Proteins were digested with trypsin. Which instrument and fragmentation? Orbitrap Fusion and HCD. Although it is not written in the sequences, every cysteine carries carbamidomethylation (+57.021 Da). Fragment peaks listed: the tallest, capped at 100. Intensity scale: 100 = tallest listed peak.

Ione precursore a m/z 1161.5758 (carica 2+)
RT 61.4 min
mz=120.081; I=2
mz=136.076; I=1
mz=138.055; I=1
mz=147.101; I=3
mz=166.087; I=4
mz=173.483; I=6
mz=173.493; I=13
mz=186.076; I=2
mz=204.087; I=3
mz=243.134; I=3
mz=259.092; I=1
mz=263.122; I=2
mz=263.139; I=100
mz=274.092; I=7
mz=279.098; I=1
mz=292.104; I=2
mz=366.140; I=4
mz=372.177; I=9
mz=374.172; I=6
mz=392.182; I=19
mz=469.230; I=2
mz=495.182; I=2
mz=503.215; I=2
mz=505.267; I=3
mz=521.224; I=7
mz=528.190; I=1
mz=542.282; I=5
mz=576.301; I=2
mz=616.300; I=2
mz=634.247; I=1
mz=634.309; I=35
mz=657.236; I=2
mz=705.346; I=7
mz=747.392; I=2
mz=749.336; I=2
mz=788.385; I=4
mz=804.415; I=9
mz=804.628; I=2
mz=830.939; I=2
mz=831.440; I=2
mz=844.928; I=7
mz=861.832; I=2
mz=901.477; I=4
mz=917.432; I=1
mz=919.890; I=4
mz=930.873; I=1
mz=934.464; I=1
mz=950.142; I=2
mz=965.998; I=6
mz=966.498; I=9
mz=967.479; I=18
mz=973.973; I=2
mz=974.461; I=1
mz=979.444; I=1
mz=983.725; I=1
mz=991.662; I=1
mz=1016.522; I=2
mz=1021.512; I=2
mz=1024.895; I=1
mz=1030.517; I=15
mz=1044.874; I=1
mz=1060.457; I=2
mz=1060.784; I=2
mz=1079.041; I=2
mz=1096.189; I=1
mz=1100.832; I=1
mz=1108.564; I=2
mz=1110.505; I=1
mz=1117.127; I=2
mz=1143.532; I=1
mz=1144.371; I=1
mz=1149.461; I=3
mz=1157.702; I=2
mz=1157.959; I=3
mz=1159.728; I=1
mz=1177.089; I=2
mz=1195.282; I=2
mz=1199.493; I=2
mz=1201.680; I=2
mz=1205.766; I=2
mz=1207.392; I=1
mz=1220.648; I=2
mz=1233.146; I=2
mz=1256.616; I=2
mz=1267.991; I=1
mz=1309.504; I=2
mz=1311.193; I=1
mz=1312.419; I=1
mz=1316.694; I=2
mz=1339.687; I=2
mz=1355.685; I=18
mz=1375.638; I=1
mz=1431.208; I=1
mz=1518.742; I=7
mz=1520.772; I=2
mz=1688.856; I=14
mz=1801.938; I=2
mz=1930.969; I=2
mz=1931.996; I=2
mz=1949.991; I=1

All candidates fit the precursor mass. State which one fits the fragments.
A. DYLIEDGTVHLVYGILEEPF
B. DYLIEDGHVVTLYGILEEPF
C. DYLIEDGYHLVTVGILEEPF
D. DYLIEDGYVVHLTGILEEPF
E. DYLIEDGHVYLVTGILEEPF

Option: A; peptide: DYLIEDGTVHLVYGILEEPF. Counting the matched b and y ions gives 25 for A, 22 for B, 20 for C, 20 for D and 20 for E.

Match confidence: 0.99
Marked peaks: [(120.081, "F immonium"), (136.076, "Y immonium"), (166.087, "y1"), (243.134, "internal-IE"), (259.092, "internal-EE"), (263.139, "y2"), (279.098, "b2"), (372.177, "internal-LEE"), (374.172, "b3-H2O"), (392.182, "b3"), (469.230, "internal-LEEP"), (503.215, "y4-H2O"), (505.267, "b4"), (521.224, "y4"), (616.300, "b5-H2O"), (634.309, "b5"), (747.392, "y6"), (749.336, "b6"), (788.385, "b14 2+"), (804.415, "y7"), (844.928, "b15 2+"), (901.477, "b16 2+"), (965.998, "b17 2+"), (966.498, "b17 2+ iso1"), (967.479, "y8"), (1021.512, "b18-H2O 2+"), (1030.517, "b18 2+"), (1079.041, "b19 2+"), (1143.532, "b10"), (1256.616, "b11"), (1316.694, "y11"), (1355.685, "b12"), (1518.742, "b13"), (1688.856, "b15"), (1801.938, "b16"), (1930.969, "b17")]